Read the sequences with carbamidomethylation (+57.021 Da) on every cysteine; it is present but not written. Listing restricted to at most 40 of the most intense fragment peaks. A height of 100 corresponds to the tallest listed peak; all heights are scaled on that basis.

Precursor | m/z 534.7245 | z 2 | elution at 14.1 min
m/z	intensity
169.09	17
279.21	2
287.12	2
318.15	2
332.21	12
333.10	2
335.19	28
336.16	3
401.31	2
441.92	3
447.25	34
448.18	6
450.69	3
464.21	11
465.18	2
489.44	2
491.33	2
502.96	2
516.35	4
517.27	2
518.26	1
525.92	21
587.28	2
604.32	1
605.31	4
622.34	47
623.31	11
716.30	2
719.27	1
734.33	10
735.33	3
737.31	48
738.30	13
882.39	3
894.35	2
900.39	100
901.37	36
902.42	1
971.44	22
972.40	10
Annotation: 335.19 y2; 464.21 y3; 622.34 y5; 737.31 y6; 900.39 y7; 450.69 y7^2; 971.44 y8; 169.09 b2; 332.21 b3; 447.25 b4; 734.33 b7; 894.35 b8; 604.32 y5-H2O; 719.27 y6-H2O; 882.39 y7-H2O; 441.92 y7-H2O^2; 516.35 b5-H2O; 587.28 b6-H2O; 716.30 b7-H2O; 525.92 prec-H2O^2; 448.18 b4 13C; 465.18 y3 13C; 623.31 y5 13C; 735.33 b7 13C; 738.30 y6 13C; 901.37 y7 13C; 972.40 y8 13C
Rank 1: PAYDSAECR (very strong)
Elemental formula: C43H65N13O17S; Mass error: +0.2 ppm; Measured neutral mass: 1067.434 Da

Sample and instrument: Conditions of this sample: run type: standard; material: synthetic tryptic peptide pool. Instrument used: Orbitrap Fusion ETD. Fragmentation used: CID. Expect fragment mass errors of up to 0.5 m/z. The sample consists of synthetic peptides.